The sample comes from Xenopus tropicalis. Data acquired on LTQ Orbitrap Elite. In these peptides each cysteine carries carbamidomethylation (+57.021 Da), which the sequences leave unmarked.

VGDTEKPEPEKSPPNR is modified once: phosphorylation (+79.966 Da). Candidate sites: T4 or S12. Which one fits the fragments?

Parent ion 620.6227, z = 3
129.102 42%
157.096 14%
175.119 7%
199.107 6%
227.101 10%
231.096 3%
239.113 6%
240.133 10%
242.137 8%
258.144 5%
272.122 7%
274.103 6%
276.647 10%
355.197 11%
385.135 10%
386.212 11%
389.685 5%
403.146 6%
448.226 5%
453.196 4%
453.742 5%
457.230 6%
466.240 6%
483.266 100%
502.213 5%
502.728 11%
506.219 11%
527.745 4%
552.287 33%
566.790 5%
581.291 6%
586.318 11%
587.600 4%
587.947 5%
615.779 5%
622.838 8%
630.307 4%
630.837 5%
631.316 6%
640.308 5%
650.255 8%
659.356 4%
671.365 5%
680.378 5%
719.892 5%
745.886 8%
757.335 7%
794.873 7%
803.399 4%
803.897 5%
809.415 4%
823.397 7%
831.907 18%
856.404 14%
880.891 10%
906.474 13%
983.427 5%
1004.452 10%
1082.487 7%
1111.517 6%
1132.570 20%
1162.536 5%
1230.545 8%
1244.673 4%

Judged by y8++ at 502.728, b8 at 856.404 and y8 at 1004.452, the fit is to S12 and not to T4. The residue carrying it is S12: VGDTEKPEPEKS(ph)PPNR.

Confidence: 0.99
Assigned peaks: 175.12 -> y1, 386.21 -> y3, 483.27 -> y4, 242.14 -> y4++, 650.26 -> y5, 389.69 -> y6++, 1004.45 -> y8, 502.73 -> y8++, 1230.55 -> y10, 615.78 -> y10++, 794.87 -> y13++, 880.89 -> y15++, 587.60 -> y15+++, 157.10 -> b2, 272.12 -> b3, 502.21 -> b5, 630.31 -> b6, 856.40 -> b8, 1082.49 -> b10, 466.24 -> y4-NH3, 552.29 -> y5-H3PO4, 276.65 -> y5-H3PO4++, 680.38 -> y6-H3PO4, 809.42 -> y7-H3PO4, 906.47 -> y8-H3PO4, 453.74 -> y8-H3PO4++, 1132.57 -> y10-H3PO4, 566.79 -> y10-H3PO4++, 630.84 -> y11-H3PO4++, 745.89 -> y13-H3PO4++, 803.40 -> y14-H3PO4++, 831.91 -> y15-H3PO4++, 640.31 -> b12-H3PO4++, 129.10 -> a2, 199.11 -> PE-CO internal, 227.10 -> PE internal, 231.10 -> TE internal, 240.13 -> EK-H2O internal, 258.14 -> EK internal, 274.10 -> GDT internal, 355.20 -> EKP internal, 403.15 -> GDTE internal, 453.20 -> PEPE internal, 581.29 -> PEPEK internal, 803.90 -> y14-H3PO4++ isotope